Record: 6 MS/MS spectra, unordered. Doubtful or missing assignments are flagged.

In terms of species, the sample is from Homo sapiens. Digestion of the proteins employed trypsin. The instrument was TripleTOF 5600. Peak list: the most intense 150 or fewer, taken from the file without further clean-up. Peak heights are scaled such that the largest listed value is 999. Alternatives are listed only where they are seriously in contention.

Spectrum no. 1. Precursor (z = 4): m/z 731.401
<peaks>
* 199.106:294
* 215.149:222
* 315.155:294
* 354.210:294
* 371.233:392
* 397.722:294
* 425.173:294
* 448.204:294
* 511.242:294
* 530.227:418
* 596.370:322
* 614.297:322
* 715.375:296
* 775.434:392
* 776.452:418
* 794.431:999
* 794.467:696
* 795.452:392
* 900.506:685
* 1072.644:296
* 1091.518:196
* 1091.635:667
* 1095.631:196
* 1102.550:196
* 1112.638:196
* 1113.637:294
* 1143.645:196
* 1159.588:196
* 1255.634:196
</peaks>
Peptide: AVFLLQNNLVELYSLNPSLPTPQPVR
Match confidence: about even, 60%
Precursor neutral mass: 2921.575 Da
Interpreted peaks: 794.467 y7, 900.506 b8, 1091.635 y10, 776.452 y7-H2O, 371.233 y3, 354.210 y3-NH3, 397.722 y7 2+, 1095.631 b10-NH3, 1112.638 b10

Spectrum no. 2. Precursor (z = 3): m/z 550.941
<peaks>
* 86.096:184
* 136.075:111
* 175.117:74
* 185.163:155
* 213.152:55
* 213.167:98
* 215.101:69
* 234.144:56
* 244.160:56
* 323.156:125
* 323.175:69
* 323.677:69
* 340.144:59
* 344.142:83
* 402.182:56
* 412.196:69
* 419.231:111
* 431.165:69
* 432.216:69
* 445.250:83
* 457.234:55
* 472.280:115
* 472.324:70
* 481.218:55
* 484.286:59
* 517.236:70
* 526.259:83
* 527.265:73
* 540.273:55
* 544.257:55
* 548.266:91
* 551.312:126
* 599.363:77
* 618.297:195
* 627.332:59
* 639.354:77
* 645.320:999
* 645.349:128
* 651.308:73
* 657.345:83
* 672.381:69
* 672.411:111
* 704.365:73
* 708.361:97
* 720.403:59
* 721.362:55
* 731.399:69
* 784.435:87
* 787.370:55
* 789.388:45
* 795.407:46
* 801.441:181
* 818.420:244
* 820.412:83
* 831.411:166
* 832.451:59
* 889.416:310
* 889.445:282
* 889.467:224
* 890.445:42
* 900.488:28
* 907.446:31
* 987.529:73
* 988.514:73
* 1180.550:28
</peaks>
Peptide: VDELSLYSVPEGQSK
Match confidence: almost certain, 99%
Precursor neutral mass: 1649.801 Da
Interpreted peaks: 645.320 y6, 889.445 b8-H2O, 86.096 immonium L/I, 831.411 y8, 645.349 y12-H2O 2+, 136.075 immonium Y, 419.231 y4, 548.266 y5, 344.142 b3, 657.345 b6, 820.412 b7, 526.259 b5-H2O, 988.514 b9-H2O, 215.101 b2, 234.144 y2, 457.234 b4, 544.257 b5, 890.445 b8-H2O 13C, 907.446 b8

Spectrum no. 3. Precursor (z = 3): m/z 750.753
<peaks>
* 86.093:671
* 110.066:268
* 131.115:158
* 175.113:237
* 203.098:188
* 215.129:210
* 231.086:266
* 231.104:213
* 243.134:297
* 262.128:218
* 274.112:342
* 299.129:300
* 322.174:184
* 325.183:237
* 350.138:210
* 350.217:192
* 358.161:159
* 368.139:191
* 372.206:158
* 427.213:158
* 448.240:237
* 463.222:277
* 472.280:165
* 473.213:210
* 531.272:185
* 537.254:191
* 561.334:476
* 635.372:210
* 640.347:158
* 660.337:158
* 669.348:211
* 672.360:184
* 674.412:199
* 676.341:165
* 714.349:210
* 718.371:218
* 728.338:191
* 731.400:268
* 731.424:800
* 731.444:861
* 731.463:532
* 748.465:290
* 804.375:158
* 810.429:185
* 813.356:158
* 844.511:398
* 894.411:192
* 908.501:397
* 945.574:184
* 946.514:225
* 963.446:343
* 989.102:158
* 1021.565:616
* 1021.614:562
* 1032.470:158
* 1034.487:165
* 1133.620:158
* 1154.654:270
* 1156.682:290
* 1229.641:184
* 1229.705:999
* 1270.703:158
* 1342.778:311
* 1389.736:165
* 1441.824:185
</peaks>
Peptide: LC[+57.0215]TLALHVLPNSSIGILATTR
Match confidence: highly likely, 90%
Precursor neutral mass: 2249.237 Da
Interpreted peaks: 1229.705 y12, 731.444 y7, 1021.565 b9, 561.334 y5, 844.511 y8, 908.501 b8, 1342.778 y13, 674.412 y6, 350.217 int LHV, 1441.824 y14, 672.360 b6, 1389.736 b13-NH3

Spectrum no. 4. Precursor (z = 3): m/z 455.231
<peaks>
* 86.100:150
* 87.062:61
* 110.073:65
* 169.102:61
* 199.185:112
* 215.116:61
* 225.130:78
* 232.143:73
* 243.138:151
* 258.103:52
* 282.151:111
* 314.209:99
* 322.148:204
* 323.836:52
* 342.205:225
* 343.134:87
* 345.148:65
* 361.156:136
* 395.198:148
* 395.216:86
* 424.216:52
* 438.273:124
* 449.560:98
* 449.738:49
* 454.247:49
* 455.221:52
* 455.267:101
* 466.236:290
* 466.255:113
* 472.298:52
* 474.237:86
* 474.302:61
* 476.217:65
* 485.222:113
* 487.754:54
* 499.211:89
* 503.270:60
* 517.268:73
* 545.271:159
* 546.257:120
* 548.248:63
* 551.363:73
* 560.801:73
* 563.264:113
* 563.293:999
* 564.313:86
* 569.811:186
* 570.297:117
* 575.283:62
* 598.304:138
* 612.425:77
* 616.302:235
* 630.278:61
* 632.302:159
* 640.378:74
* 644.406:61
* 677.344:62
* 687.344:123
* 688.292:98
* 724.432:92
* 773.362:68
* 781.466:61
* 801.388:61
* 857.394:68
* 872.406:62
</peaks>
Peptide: C[+57.0215]SILAAANPAYGR
Match confidence: almost certain, 99%
Precursor neutral mass: 1362.671 Da
Interpreted peaks: 563.293 y5, 466.236 y4, 616.302 b6, 545.271 b5, 395.198 y3, 598.304 b6-H2O, 361.156 b3, 687.344 b7, 546.257 y5-NH3, 282.151 y5 2+, 314.209 int SIL, 449.560 precursor-NH3 3+, 474.237 b4, 232.143 y2, 677.344 y6, 215.116 y2-NH3, 801.388 b8

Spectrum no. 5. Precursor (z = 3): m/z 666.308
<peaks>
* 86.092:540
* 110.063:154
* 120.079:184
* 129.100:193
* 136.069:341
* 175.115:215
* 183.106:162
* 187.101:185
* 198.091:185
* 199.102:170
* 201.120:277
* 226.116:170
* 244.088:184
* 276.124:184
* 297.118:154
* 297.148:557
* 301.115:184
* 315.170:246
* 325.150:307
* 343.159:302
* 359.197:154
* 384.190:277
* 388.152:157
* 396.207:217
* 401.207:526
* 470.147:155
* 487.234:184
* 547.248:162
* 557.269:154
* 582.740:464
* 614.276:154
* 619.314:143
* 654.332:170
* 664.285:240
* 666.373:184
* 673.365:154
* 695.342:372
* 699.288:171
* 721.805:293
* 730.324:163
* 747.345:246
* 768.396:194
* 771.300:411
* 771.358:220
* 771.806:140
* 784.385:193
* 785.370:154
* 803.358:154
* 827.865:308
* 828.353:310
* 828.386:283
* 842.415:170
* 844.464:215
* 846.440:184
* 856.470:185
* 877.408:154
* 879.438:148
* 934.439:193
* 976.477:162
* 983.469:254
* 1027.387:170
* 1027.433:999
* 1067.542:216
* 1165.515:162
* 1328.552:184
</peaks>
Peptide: EGGVIVDYHGC[+57.0215]DFFPER
Match confidence: highly likely, 90%
Precursor neutral mass: 1995.902 Da
Interpreted peaks: 1027.433 y8, 401.207 y3, 582.740 y9 2+, 695.342 y5, 827.865 y13 2+, 325.150 b4-H2O, 343.159 b4, 721.805 y11 2+, 384.190 y3-NH3, 664.285 y10 2+, 934.439 y16 2+, 120.079 immonium F, 244.088 b3, 470.147 int HGC[+57.0215]D, 877.408 y14 2+

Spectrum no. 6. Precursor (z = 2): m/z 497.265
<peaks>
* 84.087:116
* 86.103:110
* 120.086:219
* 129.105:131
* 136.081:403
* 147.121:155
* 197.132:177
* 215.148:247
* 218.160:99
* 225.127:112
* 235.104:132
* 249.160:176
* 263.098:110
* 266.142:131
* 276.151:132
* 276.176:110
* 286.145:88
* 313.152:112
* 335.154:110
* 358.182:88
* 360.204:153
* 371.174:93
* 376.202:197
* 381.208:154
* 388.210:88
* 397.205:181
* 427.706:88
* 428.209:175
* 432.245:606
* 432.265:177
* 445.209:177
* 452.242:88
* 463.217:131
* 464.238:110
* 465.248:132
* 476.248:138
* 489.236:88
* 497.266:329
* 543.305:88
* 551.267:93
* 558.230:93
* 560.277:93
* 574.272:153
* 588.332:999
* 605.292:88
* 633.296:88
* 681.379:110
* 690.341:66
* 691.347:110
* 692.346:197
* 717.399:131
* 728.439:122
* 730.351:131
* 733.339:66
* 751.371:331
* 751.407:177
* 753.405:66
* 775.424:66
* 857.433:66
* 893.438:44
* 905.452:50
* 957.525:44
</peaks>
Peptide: ELYGVGVEK
Match confidence: almost certain, 99%
Precursor neutral mass: 992.515 Da
Interpreted peaks: 588.332 y6, 432.245 y4, 497.266 precursor 2+, 376.202 y7 2+, 445.209 b4-H2O, 276.151 y2, 463.217 b4